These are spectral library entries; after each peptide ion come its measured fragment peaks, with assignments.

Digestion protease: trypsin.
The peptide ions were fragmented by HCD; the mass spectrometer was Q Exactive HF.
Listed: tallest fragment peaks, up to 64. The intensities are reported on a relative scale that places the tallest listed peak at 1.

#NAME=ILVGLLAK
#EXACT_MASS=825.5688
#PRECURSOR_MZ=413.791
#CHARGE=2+
#ProductMz Relative annotation
120.081 0.14
129.102 0.19 y1-H2O
130.087 0.10 y1-NH3
132.102 0.04
133.086 0.04
136.076 0.36
143.118 0.04
147.113 0.14 y1
157.133 0.04 internal LA-CO
158.093 0.05
159.092 0.06
174.993 0.11
175.119 0.24
183.150 0.03
185.129 0.05 internal LA
185.165 0.09 internal LV-CO
197.128 0.03
199.181 0.93 a2
200.139 0.05 y2-H2O
201.123 0.05 y2-NH3
211.144 0.05
213.160 0.06 internal LV
214.514 0.10
215.140 0.07
218.150 0.27 y2
223.061 0.05
225.160 0.03
227.176 0.34 b2
229.045 0.04
229.119 0.05
239.175 0.04
244.165 0.03
247.056 0.22
249.160 0.14
251.000 0.04
265.020 0.05
270.181 0.29 internal LVG
284.197 0.16 internal GLL
296.197 0.05
305.161 0.05
310.091 0.09
313.225 0.04 y3-H2O
322.187 0.03
324.987 0.10
331.235 0.19 y3
341.216 0.08
342.998 0.06
355.226 0.10
355.277 0.12
383.266 0.12 b4
391.121 0.04
395.107 0.22
395.172 0.03
409.285 0.03
426.306 0.09 y4-H2O
435.271 0.19
444.318 0.05 y4
454.302 0.10
496.349 0.04 b5
501.340 0.39 y5
550.299 0.27
600.408 1.00 y6
713.361 0.28
713.494 0.34 y7
How sure: confident

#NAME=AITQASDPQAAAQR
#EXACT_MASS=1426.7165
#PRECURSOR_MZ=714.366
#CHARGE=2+
#ProductMz Relative annotation
128.071 0.08
129.102 0.33
130.087 0.05
136.076 0.24
143.118 0.04
147.113 0.14
157.133 0.29 a2
158.093 0.06 y1-NH3
171.113 0.05
175.119 0.23 y1
185.129 0.19 b2
195.076 0.04
200.103 0.07 internal QA
201.123 0.04
212.103 0.05 internal TQ-H2O
213.089 0.04 internal DP
226.083 0.06
226.156 0.05
230.113 0.29 internal TQ
232.141 0.05
244.167 0.04
268.165 0.05 b3-H2O
276.165 0.05
286.177 0.07 b3
301.150 0.13 internal TQA
301.623 0.06
303.177 0.06 y2
323.207 0.06
338.183 0.08
371.205 0.06 y7++
374.214 0.09 y3
406.124 0.07
414.230 0.06 b4
429.254 0.05
445.251 0.11 y4
468.243 0.05 b5-NH3
471.275 0.06
483.182 0.04
485.272 0.07 b5
516.287 0.06 y5
589.264 0.05
613.800 0.05 y12-NH3++
621.280 0.06
659.349 0.05
660.800 0.07
661.294 0.06
696.301 0.08
704.843 0.06
705.307 0.10
741.401 1.00 y7
794.415 0.10
856.424 0.14 y8
874.433 0.06
904.413 0.05
943.458 0.39 y9
962.450 0.05
976.452 0.05
982.493 0.07
1012.534 0.05
1014.502 0.36 y10
1018.493 0.11
1125.512 0.05 y11-NH3
1142.543 0.08 y11
1243.596 0.08 y12
How sure: confident

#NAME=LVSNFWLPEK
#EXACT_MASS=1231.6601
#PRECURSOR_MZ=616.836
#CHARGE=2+
#ProductMz Relative annotation
120.081 0.18 imm(F)
129.102 0.34 y1-H2O
130.086 0.11 y1-NH3
136.076 0.50
144.102 0.07
147.113 0.24 y1
155.081 0.07
159.091 0.14 imm(W)
160.060 0.09
171.112 0.07
175.120 0.27
183.149 0.06 internal LP-CO
185.165 0.96 a2
187.144 0.08
197.129 0.12
199.108 0.08 internal PE-CO
201.124 0.07
202.083 0.10 internal SN
211.144 0.06 internal LP
213.160 0.26 b2
215.139 0.11
223.108 0.08
227.103 0.12 internal PE
249.160 0.30
276.158 0.06 y2
277.155 0.10
298.139 0.08
307.164 0.08
308.044 0.16
308.127 0.10
310.213 0.06
320.061 0.08
321.063 0.08
334.154 0.07 internal FW
335.161 0.08
349.151 0.19 internal SNF
355.198 0.07 y3-H2O
373.208 1.00 y3
380.079 0.08
421.212 0.15
437.076 0.08
486.294 0.19 y4
488.283 0.07
495.081 0.07
507.236 0.08
516.278 0.06
527.803 0.09
533.233 0.06
534.825 0.06
535.230 0.12 internal SNFW
639.406 0.12
648.313 0.11
658.384 0.13
671.384 0.06
672.370 0.13 y5
747.368 0.09 b6
819.436 0.09 y6
821.446 0.09
861.430 0.06
897.547 0.06
933.476 0.07 y7
955.550 0.10
1020.512 0.48 y8
1119.568 0.06 y9
How sure: confident

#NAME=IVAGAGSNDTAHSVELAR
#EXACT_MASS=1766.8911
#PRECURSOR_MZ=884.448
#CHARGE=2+
#ProductMz Relative annotation
129.102 0.10
136.077 0.05
138.056 0.05
147.114 0.05
175.119 0.12 y1
185.165 0.16 a2
204.088 0.05
213.160 0.13 b2
214.015 0.05
228.135 0.05 internal VAG
244.166 0.13
257.160 0.07
258.144 0.12
275.171 0.14
313.188 0.04
323.207 0.15 b4-H2O
326.145 0.12
340.186 0.13
341.222 0.04 b4
344.164 0.05
359.242 0.05 y3
372.225 0.04
374.239 0.13
411.235 0.04
422.202 0.06
439.230 0.13
483.124 0.31
488.281 0.07 y4
511.119 0.24
542.349 0.04
566.367 0.14
568.314 0.08
583.345 0.08
585.335 1.00
610.190 0.06
624.368 0.06
642.267 0.05
674.387 0.14 y6
678.826 0.08 y13++
698.424 0.05
714.350 0.06 y14++
738.379 0.05
742.858 0.14 y15++
769.357 0.04 y16-H2O++
769.872 0.07 y16-NH3++
776.409 0.06
778.378 0.25 y16++
811.439 0.10 y7
822.395 0.04
827.918 0.04 y17++
831.397 0.04
853.403 0.11
866.452 0.05
867.440 0.10
875.942 0.07 parent-NH3++
882.484 0.06 y8
983.528 0.10 y9
1098.556 0.05 y10
1212.589 0.07 y11
1299.629 0.06 y12
1339.669 0.04
1356.653 0.17 y13
1484.717 0.06 y15
1555.739 0.09 y16
How sure: confident

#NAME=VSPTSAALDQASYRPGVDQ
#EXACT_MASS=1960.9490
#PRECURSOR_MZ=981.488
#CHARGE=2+
#ProductMz Relative annotation
129.102 0.20
136.076 0.13 imm(Y)
147.113 0.20
171.113 0.20 internal PT-CO
175.119 0.29
187.108 0.14 b2
199.108 0.26 internal PT
213.087 0.14
214.196 0.15
230.113 0.11 internal SAA
231.097 0.14
243.108 0.11
250.120 0.11
258.144 0.24
259.092 0.26
268.129 0.30 internal SPT-H2O
276.155 0.16
286.141 0.14 internal SPT
339.167 0.20
341.219 0.15
357.177 0.13 internal LDQ
369.179 0.14 internal PGVD
426.199 0.13
428.216 0.25 internal ALDQ
454.229 0.16 b5-H2O
515.245 0.74 y5
525.268 0.15 b6-H2O
541.289 0.15
542.269 0.11
547.284 0.14
614.307 0.15 b7
656.329 0.19
671.353 0.34 y6
765.336 0.16
796.848 0.22
834.408 0.26 y7
853.388 0.18
888.440 0.33 y17++
888.925 0.31
917.494 0.16
918.457 0.14
921.446 0.67 y8
963.516 0.21
964.475 0.41
965.440 0.23
972.935 0.15
973.428 0.78
992.482 0.58 y9
1047.495 0.20
1103.511 0.20 y10-NH3
1120.537 0.42 y10
1162.525 0.20
1235.569 1.00 y11
1261.625 0.15
1348.652 0.76 y12
1350.600 0.62
1419.693 0.72 y13
1447.714 0.31 b14
1461.618 0.13
1490.730 0.26 y14
1491.714 0.22
1577.746 0.22 y15
1592.712 0.25
1688.690 0.12
How sure: confident

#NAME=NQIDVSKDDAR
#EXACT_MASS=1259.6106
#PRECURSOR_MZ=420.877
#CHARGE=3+
#ProductMz Relative annotation
120.081 0.49
129.066 0.11
129.102 1.00
130.086 0.20
132.077 0.26
136.076 0.19
147.112 0.27
156.077 0.22
171.137 0.09
173.129 0.10
175.119 0.47 y1
180.102 0.12
184.072 0.10
187.108 0.33
196.144 0.10
197.129 0.29
201.124 0.10
209.055 0.09
214.314 0.18
216.135 0.11
223.156 0.12
226.082 0.20 b2-NH3
234.150 0.13
243.109 0.11 b2
244.166 0.33
246.156 0.93 y2
246.627 0.10
251.150 0.23
277.118 0.18
294.142 0.23 y5-NH3++
302.656 0.16 y5++
304.174 0.09
322.140 0.09
346.172 0.52 y6++
361.182 0.19 y3
389.200 0.11
395.209 0.16
395.708 0.27 y7++
402.216 0.38
402.980 0.34
407.173 0.12
412.252 0.15
430.726 0.14
436.180 0.10
451.231 0.50
453.219 0.59 y8++
466.240 0.10
476.209 0.46 y4
509.763 0.16 y9++
520.782 0.13
556.298 0.18
581.269 0.16
599.351 0.11
603.288 0.14
604.299 0.23 y5
641.320 0.10
652.356 0.17
660.287 0.13
664.305 0.18
691.338 0.44 y6
692.332 0.16
728.302 0.14
790.410 0.13 y7
905.441 0.13 y8
How sure: confident